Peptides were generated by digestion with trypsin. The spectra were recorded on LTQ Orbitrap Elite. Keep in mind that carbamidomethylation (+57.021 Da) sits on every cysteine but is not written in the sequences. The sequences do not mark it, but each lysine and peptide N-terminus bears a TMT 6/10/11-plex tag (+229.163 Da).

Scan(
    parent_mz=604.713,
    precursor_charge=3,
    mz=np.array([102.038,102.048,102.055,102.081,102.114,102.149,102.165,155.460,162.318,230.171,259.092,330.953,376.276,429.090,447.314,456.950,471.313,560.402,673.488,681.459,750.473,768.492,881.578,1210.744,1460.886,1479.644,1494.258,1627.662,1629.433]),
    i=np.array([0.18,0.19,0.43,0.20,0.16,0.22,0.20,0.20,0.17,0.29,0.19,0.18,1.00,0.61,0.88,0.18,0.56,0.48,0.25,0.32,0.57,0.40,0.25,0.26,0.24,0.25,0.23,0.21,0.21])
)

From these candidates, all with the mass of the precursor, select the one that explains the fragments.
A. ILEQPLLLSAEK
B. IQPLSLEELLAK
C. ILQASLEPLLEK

Candidate B, IQPLSLEELLAK. In terms of matched b and y ions, the counts are 1 for A, 8 for B and 1 for C.

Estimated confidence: confident, 99%
Assigned peaks: 376.276: y1+ | 447.314: y2+ | 560.402: y3+ | 673.488: y4+ | 471.313: b2+ | 681.459: b4+ | 768.492: b5+ | 881.578: b6+ | 750.473: b5-H2O+ | 259.092: internal EE | 102.055: imm(E) | 230.171: cleaved tag